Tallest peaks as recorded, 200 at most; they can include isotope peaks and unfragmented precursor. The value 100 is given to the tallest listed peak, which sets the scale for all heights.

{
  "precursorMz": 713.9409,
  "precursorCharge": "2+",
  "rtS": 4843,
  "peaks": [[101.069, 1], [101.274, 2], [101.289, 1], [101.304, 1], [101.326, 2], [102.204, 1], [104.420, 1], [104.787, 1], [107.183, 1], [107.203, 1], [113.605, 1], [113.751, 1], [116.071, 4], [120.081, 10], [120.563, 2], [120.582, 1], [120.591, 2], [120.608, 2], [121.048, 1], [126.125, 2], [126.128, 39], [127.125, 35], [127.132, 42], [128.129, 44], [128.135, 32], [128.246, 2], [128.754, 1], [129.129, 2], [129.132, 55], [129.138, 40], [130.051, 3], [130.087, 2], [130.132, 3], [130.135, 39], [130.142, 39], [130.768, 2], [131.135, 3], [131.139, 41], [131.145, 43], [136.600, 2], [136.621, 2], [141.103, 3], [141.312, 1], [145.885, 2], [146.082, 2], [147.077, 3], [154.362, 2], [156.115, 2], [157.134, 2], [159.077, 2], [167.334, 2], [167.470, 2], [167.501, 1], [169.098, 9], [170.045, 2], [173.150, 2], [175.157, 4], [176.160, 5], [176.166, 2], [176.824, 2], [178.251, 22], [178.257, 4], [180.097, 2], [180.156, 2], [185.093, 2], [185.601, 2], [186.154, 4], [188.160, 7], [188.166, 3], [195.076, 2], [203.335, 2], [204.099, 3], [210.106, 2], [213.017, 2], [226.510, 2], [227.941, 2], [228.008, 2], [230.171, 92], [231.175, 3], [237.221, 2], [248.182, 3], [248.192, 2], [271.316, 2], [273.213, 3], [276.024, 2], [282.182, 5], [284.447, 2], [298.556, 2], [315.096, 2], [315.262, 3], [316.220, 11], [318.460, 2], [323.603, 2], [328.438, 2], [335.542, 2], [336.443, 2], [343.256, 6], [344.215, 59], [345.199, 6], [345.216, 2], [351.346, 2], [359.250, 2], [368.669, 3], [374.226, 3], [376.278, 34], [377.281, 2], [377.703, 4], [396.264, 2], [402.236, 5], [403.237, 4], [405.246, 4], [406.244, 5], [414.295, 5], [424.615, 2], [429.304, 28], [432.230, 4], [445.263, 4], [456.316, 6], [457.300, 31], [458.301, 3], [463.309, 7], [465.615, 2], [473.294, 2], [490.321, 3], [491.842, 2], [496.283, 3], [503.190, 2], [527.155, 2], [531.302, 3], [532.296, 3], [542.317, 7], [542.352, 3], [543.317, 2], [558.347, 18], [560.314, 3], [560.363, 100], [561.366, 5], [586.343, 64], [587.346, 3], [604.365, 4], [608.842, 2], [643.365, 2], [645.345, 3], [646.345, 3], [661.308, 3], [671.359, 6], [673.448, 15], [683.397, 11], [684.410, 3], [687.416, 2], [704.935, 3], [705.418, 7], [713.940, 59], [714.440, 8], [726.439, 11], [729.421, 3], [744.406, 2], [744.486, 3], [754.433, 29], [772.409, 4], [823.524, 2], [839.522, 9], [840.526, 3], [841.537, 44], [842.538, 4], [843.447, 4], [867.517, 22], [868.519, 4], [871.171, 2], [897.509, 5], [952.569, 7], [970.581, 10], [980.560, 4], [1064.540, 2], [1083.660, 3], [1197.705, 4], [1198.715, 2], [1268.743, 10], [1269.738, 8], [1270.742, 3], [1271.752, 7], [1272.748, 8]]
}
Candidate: (+229.16)-NIEPALPSK(+229.16) [99%]
Precursor mass error: +5.3 ppm
Share of listed intensity explained: 75%
Cleavages seen: 8 of 8
Taxon: Desulfitobacterium hafniense
Measured neutral mass: 1425.867 Da
Marked peaks: 560.363 (y3); 230.171 (whole tag); 586.343 (b3); 344.215 (b1); 713.940 (prec++); 129.132 (reporter ion); 841.537 (y6); 128.129 (reporter ion); 131.145 (reporter ion); 127.132 (reporter ion); 131.139 (reporter ion); 129.138 (reporter ion); 126.128 (reporter ion); 130.135 (reporter ion); 130.142 (reporter ion); 127.125 (reporter ion); 376.278 (y1); 128.135 (reporter ion); 457.300 (b2); 754.433 (b5); 429.304 (a2); 867.517 (b6); 558.347 (a3); 673.448 (y4); 726.439 (a5); 683.397 (b4); 316.220 (a1); 970.581 (y7); 839.522 (a6); 169.098 (int(PA)); 714.440 (prec++ 13C); 952.569 (y7-H2O); 463.309 (y2); 561.366 (y3 13C); 282.182 (int(PAL)); 842.538 (y6 13C); 868.519 (b6 13C); 587.346 (b3 13C); 141.103 (int(PA-CO)); 458.301 (b2 13C); 231.175 (whole tag 13C); 744.486 (y5); 131.135 (reporter ion); 840.526 (a6 13C); 1083.660 (y8); 542.352 (y3-H2O); 130.132 (reporter ion); 704.935 (prec-H2O++); 377.281 (y1 13C); 129.129 (reporter ion); 185.093 (int(PS)); 823.524 (y6-H2O); 345.216 (b1 13C); 359.250 (y1-NH3); 126.125 (reporter ion)

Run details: The sample material stems from Desulfitobacterium hafniense DCB-2. The sample: strain: DCB-2; material: cells; extract: OFF-Gel peptide fraction; fraction: 06. The protein sample was treated with trypsin for digestion. Acquisition: HCD on Orbitrap Fusion Lumos.